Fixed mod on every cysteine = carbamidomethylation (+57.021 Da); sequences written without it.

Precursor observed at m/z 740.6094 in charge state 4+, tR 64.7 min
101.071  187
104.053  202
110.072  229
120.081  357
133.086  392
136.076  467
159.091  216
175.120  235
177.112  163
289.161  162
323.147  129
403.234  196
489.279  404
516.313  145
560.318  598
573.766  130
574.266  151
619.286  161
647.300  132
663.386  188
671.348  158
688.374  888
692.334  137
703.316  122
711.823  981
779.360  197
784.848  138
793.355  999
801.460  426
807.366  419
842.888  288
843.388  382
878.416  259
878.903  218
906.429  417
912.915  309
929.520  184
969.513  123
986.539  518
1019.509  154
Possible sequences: {"NAHSENVHTGVFEYVASMGQLQASINR": "confident"}
Modified residues: none; Formula: C126H195N39O42S; Intensity explained: 75%; Bonds covered: 15 of 26; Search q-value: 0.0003; Species: Rattus norvegicus; Precursor neutral mass: 2958.408 Da; Order not shown by the fragments: N1-H3, S4-V11, S17-M18, S24-I25
Assignments:
101.071  187 <Q immonium>
104.053  202 <M immonium>
110.072  229 <H immonium>
120.081  357 <F immonium>
133.086  392 <?>
136.076  467 <Y immonium>
159.091  216 <?>
175.120  235 <y1>
177.112  163 <?>
289.161  162 <y2>
323.147  129 <b3>
403.234  196 <?>
489.279  404 <y4>
516.313  145 <?>
560.318  598 <y5>
573.766  130 <b11 2+>
574.266  151 <b11 2+ isotope>
619.286  161 <?>
647.300  132 <b12 2+>
663.386  188 <?>
671.348  158 <y6-NH3>
688.374  888 <y6>
692.334  137 <?>
703.316  122 <b13-NH3 2+>
711.823  981 <b13 2+>
779.360  197 <?>
784.848  138 <b14-NH3 2+>
793.355  999 <b14 2+>
801.460  426 <y7>
807.366  419 <?>
842.888  288 <b15 2+>
843.388  382 <b15 2+ isotope>
878.416  259 <b16 2+>
878.903  218 <?>
906.429  417 <?>
912.915  309 <b17-H2O 2+>
929.520  184 <y8>
969.513  123 <y9-NH3>
986.539  518 <y9>
1019.509  154 <?>

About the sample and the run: Species in the dataset: Mus musculus and Rattus norvegicus. Digestion enzyme: trypsin.